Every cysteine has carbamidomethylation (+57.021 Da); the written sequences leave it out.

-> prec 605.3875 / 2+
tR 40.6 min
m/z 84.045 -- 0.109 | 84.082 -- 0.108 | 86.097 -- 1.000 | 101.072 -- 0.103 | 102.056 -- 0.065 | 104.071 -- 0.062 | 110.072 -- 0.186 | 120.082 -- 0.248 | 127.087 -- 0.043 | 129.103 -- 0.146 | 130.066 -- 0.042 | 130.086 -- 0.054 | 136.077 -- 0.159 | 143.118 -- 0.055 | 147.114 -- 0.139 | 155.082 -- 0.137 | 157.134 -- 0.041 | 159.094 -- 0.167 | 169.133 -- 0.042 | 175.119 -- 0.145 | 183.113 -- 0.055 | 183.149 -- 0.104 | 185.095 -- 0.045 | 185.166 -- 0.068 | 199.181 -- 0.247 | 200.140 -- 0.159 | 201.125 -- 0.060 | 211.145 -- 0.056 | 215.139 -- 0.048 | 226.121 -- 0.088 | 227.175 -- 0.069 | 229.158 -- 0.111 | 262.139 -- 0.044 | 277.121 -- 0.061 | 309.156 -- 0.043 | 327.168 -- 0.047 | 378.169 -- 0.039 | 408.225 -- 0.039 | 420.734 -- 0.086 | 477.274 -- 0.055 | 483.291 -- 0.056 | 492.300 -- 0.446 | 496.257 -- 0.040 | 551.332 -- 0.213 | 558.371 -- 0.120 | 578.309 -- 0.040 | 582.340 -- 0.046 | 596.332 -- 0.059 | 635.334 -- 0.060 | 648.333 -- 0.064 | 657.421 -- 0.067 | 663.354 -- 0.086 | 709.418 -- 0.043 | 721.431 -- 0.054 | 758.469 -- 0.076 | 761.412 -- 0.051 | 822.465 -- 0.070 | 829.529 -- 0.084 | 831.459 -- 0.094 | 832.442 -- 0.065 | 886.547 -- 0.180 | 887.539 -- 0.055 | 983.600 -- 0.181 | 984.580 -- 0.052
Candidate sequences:
* LIPGATVGLLQK - firm, 99%
PTMs: none
Mass error: +9.2 ppm
Matched intensity: 56%
Bonds covered: 8 of 11
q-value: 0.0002
Protein: Integrin beta-6 (ITGB6, P18564)
Location: 344-355
Species: Homo sapiens
Observed mass: 1208.760 Da
Labelled peaks: 84.045 imm(Q-17), 84.082 imm(K-17), 86.097 imm(L/I), 101.072 imm(Q), 127.087 internal PG-28, 129.103 y1-18, 130.086 y1-17, 147.114 y1, 155.082 internal PG, 183.113 internal TV-18, 183.149 internal IP-28, 199.181 a2, 201.125 internal TV, 211.145 internal IP, 226.121 internal PGA, 227.175 b2, 327.168 internal PGAT, 483.291 y10-18(2+), 492.300 y10(2+), 558.371 y5, 657.421 y6, 709.418 b8, 758.469 y7, 829.529 y8, 886.547 y9, 983.600 y10

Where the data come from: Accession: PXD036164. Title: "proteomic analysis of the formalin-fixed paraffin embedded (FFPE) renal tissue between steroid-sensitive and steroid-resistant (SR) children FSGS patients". This sample is of Homo sapiens origin. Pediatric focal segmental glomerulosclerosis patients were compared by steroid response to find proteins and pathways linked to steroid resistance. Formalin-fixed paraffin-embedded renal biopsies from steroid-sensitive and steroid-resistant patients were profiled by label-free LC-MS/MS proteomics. The peptides result from digestion with trypsin. The measurements used Q Exactive HF as the mass spectrometer and HCD for fragmentation.